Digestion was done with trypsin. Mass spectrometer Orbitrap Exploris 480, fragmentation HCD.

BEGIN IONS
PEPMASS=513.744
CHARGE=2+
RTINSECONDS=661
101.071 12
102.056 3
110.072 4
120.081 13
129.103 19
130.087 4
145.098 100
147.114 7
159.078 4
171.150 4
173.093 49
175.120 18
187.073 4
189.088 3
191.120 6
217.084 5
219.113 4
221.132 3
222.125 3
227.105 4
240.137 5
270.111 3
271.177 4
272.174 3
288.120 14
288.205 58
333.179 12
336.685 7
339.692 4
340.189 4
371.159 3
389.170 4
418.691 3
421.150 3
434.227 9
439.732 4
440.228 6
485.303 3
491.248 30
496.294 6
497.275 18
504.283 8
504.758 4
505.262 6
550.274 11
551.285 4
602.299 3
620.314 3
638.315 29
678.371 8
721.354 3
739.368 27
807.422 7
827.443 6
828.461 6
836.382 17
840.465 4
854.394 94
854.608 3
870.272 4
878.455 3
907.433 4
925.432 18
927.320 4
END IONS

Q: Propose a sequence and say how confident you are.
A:
  TADTFGTGEK, probability 99%

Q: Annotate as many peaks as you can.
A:
y1	147.114
y3	333.179
y4	434.227
y5	491.248
y6	638.315
y7	739.368
y8	854.394
y9	925.432
b2	173.093
b3	288.120
b4	389.170
y1-18	129.103
y1-17	130.087
y7-18	721.354
y8-18	836.382
y8-18^2+	418.691
b3-18	270.111
b4-18	371.159
a2	145.098
internal-GT	159.078
internal-AD	187.073
internal-DT-28	189.088
internal-DT	217.084
E immonium	102.056
F immonium	120.081